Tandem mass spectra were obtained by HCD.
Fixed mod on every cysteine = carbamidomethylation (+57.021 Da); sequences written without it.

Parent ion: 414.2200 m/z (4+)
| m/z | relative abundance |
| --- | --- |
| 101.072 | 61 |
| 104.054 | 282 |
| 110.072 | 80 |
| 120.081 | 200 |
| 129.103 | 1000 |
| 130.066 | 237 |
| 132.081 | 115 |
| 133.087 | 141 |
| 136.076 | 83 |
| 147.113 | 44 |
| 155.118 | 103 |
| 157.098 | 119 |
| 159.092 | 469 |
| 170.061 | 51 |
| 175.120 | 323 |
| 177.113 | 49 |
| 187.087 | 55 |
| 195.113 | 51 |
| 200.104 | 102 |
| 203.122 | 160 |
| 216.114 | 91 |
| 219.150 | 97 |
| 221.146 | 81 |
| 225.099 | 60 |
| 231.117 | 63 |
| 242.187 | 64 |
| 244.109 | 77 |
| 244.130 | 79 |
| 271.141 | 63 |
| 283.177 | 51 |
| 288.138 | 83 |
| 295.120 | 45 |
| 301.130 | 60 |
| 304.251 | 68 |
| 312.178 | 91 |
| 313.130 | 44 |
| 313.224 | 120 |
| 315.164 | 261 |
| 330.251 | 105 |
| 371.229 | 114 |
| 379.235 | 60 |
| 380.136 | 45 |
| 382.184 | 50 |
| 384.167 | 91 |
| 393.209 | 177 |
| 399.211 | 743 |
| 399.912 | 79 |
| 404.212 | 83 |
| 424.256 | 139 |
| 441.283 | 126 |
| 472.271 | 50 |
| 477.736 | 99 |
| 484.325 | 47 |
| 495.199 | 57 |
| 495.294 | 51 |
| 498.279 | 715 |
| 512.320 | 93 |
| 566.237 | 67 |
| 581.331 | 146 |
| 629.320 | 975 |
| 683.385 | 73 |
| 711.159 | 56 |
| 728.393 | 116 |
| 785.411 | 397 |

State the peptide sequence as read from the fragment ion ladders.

The precursor ion (m/z 414.2200, charge 4+) has a neutral mass of 1652.851 Da.

Beginning at water plus a proton (19.018), read the y ions from the C-terminus:
y1 175.120: +156.102 = R
y2 312.178: +137.058 = H
y3 399.211: +87.033 = S
y4 498.279: +99.068 = V
y5 629.320: +131.041 = M
y6 728.393: +99.073 = V
y7 785.411: +57.018 = G
The whole peptide (MH+) lies 868.45 above the last y ion, matching a gap of unknown composition

b-ion series, N-terminus onward, starting at 1.007 (a proton):
b2 242.187: +241.180 = possibly K + L/I (order not shown)
b3 313.224: +71.037 = A
b4 441.283: +128.059 = Q
b5 512.320: +71.037 = A
b7 683.385: +171.065 = possibly G + N (order not shown)

Joining the ladders at b 683.385 and y 785.411: 186.07 = W

Putting the steps together: [241.180 Da]AQA[171.065 Da]WGVMVSHR. This is not a full sequence.

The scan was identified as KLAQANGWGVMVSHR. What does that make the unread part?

The gap of 241.180 is KL, calculated 241.179.
The gap of 171.065 is NG, calculated 171.064.
Its calculated mass is 1652.857 Da, and the precursor gives 1652.851.

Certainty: 90%
Fragment matches:
Q immonium	101.072
M immonium	104.054
H immonium	110.072
internal GV-CO	129.103
internal GV	157.098
W immonium	159.092
y1	175.120
internal AQ	200.104
internal VM-CO	203.122
internal GW-CO	216.114
b4++	221.146
internal SH	225.099
internal VM	231.117
b2	242.187
internal GW	244.109
internal AQA	271.141
internal GVM	288.138
internal GWG	301.130
y2	312.178
b3	313.224
y5++	315.164
y3-NH3	382.184
y7++	393.209
y3	399.211
b4-NH3	424.256
b4	441.283
y8-NH3++	477.736
a5	484.325
b5-NH3	495.294
y4	498.279
b5	512.320
y5	629.320
b7	683.385
y6	728.393
y7	785.411